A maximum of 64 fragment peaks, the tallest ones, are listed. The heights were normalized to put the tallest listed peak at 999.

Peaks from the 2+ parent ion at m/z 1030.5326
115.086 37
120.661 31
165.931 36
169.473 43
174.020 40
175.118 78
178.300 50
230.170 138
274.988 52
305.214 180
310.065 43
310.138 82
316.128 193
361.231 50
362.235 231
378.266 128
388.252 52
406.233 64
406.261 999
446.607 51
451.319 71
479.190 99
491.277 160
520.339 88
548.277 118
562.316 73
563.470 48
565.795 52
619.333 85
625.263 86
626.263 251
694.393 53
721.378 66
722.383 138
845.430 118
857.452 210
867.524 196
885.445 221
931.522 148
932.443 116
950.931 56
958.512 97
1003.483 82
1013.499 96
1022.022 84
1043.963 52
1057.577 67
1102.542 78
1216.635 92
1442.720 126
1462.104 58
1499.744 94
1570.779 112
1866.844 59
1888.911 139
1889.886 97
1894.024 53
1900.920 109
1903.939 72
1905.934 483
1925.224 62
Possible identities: {"(tmtpro)-GEAGPEIVAPSAEGTAGSR": "99%"}
Formula: C80[13C]7H143N23[15N]2O32
Monoisotopic mass: 2059.0507 Da
Mass error: -0.0 ppm
Intensity explained: 23%
Bond coverage: 10 of 18
Protein: Periaxin (Prx, O55103)
Peptide ends: one end was not made by the enzyme
Order not fixed by the main ion series: P5-E6, P10-E13, G14-S18
Fragment matches: y1 (175.118), y6 (548.277), y10 (932.443), y11 (1003.483), y12 (1102.542), y15(2+) (721.378), b1 (362.235), b2 (491.277), b3 (562.316), b4 (619.333), b6 (845.430), b7 (958.512), b8 (1057.577), parent-NH3(2+) (1022.022), tag ion (305.214)

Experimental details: The sample was taken from Mus musculus. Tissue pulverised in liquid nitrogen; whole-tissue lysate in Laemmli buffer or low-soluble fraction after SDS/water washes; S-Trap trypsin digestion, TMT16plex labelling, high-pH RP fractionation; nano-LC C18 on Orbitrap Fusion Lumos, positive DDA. Sample details: strain: C57BL/6J; genotype: wild type; mixed in run: ages 6, 15, 24 and 30 months. The digesting enzyme was trypsin. Data acquired on Orbitrap Fusion Lumos.